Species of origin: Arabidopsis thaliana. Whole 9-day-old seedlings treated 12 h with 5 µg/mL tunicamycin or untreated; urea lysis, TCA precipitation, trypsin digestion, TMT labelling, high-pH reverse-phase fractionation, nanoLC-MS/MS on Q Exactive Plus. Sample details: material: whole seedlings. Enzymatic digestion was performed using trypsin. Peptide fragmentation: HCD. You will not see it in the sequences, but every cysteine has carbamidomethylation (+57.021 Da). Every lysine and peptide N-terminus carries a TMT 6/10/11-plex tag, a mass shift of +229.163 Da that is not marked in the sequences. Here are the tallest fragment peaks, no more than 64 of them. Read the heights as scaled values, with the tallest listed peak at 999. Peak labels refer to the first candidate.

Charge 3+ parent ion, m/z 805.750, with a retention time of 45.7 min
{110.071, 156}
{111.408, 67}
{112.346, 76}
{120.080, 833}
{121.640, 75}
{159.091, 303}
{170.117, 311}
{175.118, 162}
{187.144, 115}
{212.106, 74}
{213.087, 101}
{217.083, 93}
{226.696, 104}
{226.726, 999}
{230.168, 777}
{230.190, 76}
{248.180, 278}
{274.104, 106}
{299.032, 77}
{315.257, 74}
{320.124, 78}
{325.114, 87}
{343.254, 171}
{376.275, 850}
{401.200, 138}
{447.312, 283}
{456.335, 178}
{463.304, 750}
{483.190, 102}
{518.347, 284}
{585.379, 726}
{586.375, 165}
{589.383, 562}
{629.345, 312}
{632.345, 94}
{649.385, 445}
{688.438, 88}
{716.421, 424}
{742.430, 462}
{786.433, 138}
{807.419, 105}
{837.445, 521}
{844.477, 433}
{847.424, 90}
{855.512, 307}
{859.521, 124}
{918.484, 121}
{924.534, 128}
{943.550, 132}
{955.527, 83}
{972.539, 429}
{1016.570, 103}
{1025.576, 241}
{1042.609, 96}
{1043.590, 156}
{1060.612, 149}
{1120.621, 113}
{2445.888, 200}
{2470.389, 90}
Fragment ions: 120.08 [Imm-F]; 159.09 [Imm-W]; 217.08 [internal DT]; 230.17 [intact tag]; 274.10 [internal GDT]; 315.26 [a1]; 320.12 [internal FGD]; 343.25 [b1]; 376.28 [y1]; 456.34 [b2]; 463.30 [y2]; 585.38 [b3]; 586.38 [b3 iso1]; 649.39 [y3]; 716.42 [b4]; 837.45 [y5]; 844.48 [b5]; 972.54 [b6]
Interpretation: LLEMQQFGDTSVGMWSK
Estimated probability: 99%
Runners-up: none
Modified residues: only the fixed ones
Molecular formula: C102[13C]8H173N23[15N]2O31S2
Share of listed intensity explained: 50%
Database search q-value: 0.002